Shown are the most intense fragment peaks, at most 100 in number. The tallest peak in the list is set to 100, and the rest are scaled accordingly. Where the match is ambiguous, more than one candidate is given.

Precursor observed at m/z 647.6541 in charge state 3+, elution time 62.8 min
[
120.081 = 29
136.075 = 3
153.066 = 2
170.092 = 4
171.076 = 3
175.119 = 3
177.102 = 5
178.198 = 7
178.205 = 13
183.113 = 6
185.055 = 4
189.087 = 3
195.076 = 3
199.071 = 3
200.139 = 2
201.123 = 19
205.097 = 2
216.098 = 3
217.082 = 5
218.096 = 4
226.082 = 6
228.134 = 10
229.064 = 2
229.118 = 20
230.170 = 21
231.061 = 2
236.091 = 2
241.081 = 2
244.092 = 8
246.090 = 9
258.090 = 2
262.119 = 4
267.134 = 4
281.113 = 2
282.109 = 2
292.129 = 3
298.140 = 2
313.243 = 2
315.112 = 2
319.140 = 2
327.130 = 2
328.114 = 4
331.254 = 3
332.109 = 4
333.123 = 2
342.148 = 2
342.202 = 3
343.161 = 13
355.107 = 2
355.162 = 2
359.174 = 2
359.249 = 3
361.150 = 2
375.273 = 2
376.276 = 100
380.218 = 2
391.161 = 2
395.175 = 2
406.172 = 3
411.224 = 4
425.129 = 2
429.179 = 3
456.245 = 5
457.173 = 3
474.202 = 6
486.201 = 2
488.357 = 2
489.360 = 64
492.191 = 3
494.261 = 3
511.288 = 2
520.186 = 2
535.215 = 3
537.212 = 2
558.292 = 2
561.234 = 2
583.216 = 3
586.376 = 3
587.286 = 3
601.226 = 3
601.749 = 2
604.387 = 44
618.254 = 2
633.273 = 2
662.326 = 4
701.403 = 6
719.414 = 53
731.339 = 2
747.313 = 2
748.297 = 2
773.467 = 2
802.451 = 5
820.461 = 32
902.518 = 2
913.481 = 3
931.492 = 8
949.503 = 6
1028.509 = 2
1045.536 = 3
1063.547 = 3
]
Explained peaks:
ion	m/z
y1	376.276
y2	489.360
y3	604.387
y4	719.414
y5	820.461
y6	949.503
y7	1063.547
b2	229.118
b3	342.202
b4	456.245
b5	587.286
b7	731.339
y1-NH3	359.249
y3-H2O	586.376
y4-H2O	701.403
y5-H2O	802.451
y6-H2O	931.492
y7-H2O	1045.536
a2	201.123
GF-CO internal	177.102
TD-CO internal	189.087
TD-H2O internal	199.071
IN-CO internal	200.139
GF internal	205.097
NE-CO internal	216.098
TD internal	217.082
NM-CO internal	218.096
NE-H2O internal	226.082
IN internal	228.134
DD internal	231.061
NE internal	244.092
NM internal	246.090
FN internal	262.119
SGF internal	292.129
NMS-H2O internal	315.112
GFN internal	319.140
TDD internal	332.109
NMS internal	333.123
DIN internal	343.161
INM internal	359.174
FNE internal	391.161
SGFN internal	406.172
DINM internal	474.202
F immonium	120.081
cleaved tag	230.170
Top candidate: IDINMSGFNETDDLK[+229.1629] (99%)
Molecular formula: C80[13C]4H134N19[15N]O30S
Precursor mass error: +0.2 ppm
Share of listed intensity explained: 78%
Species: Mus musculus
Neutral mass: 1939.940 Da
Residues the ladder does not order: I1-D2, S6-G7

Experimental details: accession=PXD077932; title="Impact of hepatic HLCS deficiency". Sample: Mus musculus. The sample: run type: fraction series; material: liver; genotype: Hlcs floxed; time: 24 h fasted; tmt mix: eGFP-injected control and iCre-injected Hlcs liver knockout; fraction: 19. Protein digestion was performed with trypsin. Measured on Orbitrap Fusion Lumos (HCD).